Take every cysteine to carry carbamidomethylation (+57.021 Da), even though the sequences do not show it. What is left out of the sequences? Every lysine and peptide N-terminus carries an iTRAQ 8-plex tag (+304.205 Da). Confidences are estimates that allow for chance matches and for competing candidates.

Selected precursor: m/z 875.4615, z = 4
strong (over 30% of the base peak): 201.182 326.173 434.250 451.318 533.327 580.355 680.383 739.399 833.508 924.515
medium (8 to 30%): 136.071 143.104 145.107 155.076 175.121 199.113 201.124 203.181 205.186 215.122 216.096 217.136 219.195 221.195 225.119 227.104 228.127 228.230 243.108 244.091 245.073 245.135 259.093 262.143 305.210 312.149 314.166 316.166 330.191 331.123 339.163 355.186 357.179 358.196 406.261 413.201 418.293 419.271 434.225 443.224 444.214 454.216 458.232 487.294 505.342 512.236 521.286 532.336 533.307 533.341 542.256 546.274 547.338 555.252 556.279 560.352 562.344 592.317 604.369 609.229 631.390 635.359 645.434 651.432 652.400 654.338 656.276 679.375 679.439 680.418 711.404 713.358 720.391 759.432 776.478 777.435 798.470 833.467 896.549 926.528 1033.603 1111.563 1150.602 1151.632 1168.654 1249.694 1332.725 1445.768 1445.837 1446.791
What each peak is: cleaved tag = 305.210; internal-PEV = 326.173; internal-SQD = 331.123; internal-ELN-H2O = 339.163; internal-ELN = 357.179; a1 = 406.261; internal-PEVS = 413.201; b1 = 434.250; y1 = 451.318; b2 = 533.327; y2-H2O = 562.344; y2 = 580.355; a3 = 652.400; y3 = 679.439; b3 = 680.383; b4-H2O = 759.432; y4 = 776.478; b4 = 777.435; y5 = 833.508; b5 = 924.515; b7 = 1150.602; b8 = 1249.694
Proposed sequence: EVFPFPEVSQDELNEINQFVGPVEK
ID confidence: 99%
PTMs: only the fixed ones | Mass error: -0.3 ppm | Share of listed intensity explained: 37% | Cleavages seen: 12 of 24 | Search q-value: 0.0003 | Protein: Acyl-CoA dehydrogenase family member 9 (ACAD9, A0ABI7WV24) | Location: 52-76 | Taxon: Felis catus | Neutral mass: 3497.817 Da

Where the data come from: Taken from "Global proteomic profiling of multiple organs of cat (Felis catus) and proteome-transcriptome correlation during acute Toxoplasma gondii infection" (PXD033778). The sample analysed here came from Felis catus. Enzyme used for proteolysis: trypsin. The spectra were recorded on TripleTOF 5600.